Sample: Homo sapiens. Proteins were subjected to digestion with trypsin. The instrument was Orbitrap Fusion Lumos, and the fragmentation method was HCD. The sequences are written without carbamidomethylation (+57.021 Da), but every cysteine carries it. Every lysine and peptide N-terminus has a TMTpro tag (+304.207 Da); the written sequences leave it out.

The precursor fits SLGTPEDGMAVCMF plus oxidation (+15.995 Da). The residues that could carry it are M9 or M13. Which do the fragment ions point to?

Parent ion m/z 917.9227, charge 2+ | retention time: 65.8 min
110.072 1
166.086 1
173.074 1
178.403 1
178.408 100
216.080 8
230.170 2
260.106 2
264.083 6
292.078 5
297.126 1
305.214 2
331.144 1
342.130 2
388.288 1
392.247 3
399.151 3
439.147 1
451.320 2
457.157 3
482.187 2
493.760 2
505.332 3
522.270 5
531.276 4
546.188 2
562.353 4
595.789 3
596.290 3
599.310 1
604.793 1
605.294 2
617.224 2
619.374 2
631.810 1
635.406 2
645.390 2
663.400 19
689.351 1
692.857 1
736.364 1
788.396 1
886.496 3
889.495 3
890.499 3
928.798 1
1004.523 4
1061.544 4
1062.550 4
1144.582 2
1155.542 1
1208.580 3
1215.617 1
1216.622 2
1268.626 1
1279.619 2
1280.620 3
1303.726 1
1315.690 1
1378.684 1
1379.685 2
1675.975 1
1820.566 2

Position of the modification: M9. Written out: SLGTPEDGM[Oxidation]AVCMF. The site that agrees with y3 at 457.157, b9 at 1208.580 and b10 at 1279.619 is M9 and not M13.

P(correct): 99%
Annotation: 166.086 is y1 +F; 297.126 is y2 +M; 457.157 is y3 +C; 392.247 is b1 +S; 505.332 is b2 +L; 562.353 is b3 +G; 663.400 is b4 +T; 889.495 is b6 +PE; 1004.523 is b7 +D; 1061.544 is b8 +G; 1208.580 is b9 +M[Oxidation]; 1279.619 is b10 +A; 1378.684 is b11 +V; 439.147 is y3-18; 645.390 is b4-18; 1144.582 is b9-64; 1215.617 is b10-64; 635.406 is a4; 331.144 is int(AVC); 342.130 is int(PED); 399.151 is int(PEDG); 546.188 is int(PEDGM[Oxidation]); 617.224 is int(PEDGM[Oxidation]A); 305.214 is tag ion; 890.499 is b6+i; 1062.550 is b8+i